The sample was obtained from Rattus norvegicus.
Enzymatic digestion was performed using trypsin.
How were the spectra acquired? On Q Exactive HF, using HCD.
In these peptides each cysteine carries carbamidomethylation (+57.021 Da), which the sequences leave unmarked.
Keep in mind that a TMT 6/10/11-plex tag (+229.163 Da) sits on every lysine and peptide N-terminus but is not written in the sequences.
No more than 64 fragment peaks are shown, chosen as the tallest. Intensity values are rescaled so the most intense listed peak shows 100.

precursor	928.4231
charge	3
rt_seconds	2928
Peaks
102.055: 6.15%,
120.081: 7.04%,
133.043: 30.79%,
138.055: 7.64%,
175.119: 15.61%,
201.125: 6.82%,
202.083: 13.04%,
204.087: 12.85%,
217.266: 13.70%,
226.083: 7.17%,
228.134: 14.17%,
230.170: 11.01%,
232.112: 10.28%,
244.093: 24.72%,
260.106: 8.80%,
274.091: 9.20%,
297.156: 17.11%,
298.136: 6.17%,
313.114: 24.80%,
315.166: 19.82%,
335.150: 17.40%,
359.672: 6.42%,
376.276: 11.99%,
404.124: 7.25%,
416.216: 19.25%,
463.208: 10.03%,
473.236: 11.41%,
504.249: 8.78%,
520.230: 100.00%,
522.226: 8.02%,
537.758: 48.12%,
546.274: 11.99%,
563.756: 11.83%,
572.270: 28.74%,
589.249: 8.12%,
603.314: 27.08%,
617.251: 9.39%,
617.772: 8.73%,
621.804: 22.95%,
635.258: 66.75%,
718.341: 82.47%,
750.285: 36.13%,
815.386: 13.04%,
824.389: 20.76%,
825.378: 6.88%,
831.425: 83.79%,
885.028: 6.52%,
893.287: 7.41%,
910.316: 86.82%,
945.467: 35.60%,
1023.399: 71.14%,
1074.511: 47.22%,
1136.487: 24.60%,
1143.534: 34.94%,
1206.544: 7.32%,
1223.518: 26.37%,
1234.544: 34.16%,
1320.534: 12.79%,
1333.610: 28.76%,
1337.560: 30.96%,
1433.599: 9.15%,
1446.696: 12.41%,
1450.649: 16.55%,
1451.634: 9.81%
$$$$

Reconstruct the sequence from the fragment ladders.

Given a precursor m/z of 928.4231 and a charge of 3+, the neutral mass equals 2782.247 Da.

y-ion series, C-terminus onward, starting at 19.018 (water plus a proton):
y1 175.119: +156.101 = R
y2 335.150: +160.031 = C(+57.02)
y3 463.208: +128.058 = Q
y4 520.230: +57.022 = G
y5 635.258: +115.028 = perhaps D
y6 750.285: +115.027 = D
y7 910.316: +160.031 = C(+57.02)
y8 1023.399: +113.083 = L/I
y9 1136.487: +113.088 = L/I
y10 1223.518: +87.031 = S
y11 1337.560: +114.042 = N
y12 1450.649: +113.089 = L/I
Between the last y ion and the whole peptide (MH+): 1332.61 = an open gap

b ladder as read from the N-terminus, with a proton (1.007) as the base:
b2 504.249: +503.242 = maybe C(+57.02) + N, after taking off the terminal +229.16; order not shown
b3 603.314: +99.065 = V
b4 718.341: +115.027 = D
b5 831.425: +113.084 = L/I
b6 945.467: +114.042 = N
b7 1074.511: +129.044 = E
b8 1234.544: +160.033 = C(+57.02)
b9 1333.610: +99.066 = V
b10 1446.696: +113.086 = L/I

What the steps support is <gap 503.242>VDLNECVLNSLLCD<gap 115.028>GQCR; they leave the rest open. L = Leu or Ile.

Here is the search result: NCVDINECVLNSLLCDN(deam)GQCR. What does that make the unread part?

The gap of 503.242 is (tmt)-NC(cam), calculated 503.237.
The gap of 115.028 is N(deam), calculated 115.027.
Total: 2782.235 Da calculated, 2782.247 Da from the precursor.

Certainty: secure
Annotation: y4 = 520.230, y7 = 910.316, b5 = 831.425, b4 = 718.341, y8 = 1023.399, y5 = 635.258, b7 = 1074.511, y6 = 750.285, b6 = 945.467, b8 = 1234.544, y11 = 1337.560, imm C(cam) = 133.043, b9 = 1333.610, b3 = 603.314, y10 = 1223.518, internal NE = 244.093, y9 = 1136.487, internal LNS = 315.166, y2 = 335.150, internal LNS-H2O = 297.156, y12 = 1450.649, y1 = 175.119, internal IN = 228.134, internal NS = 202.083, y11-NH3 = 1320.534, b10 = 1446.696, intact tag = 230.170, internal CV-CO = 232.112, y3 = 463.208, internal CV = 260.106, b2 = 504.249, y7-NH3 = 893.287, a8 = 1206.544, internal NEC = 404.124, internal NE-H2O = 226.083, internal SL = 201.125, imm E = 102.055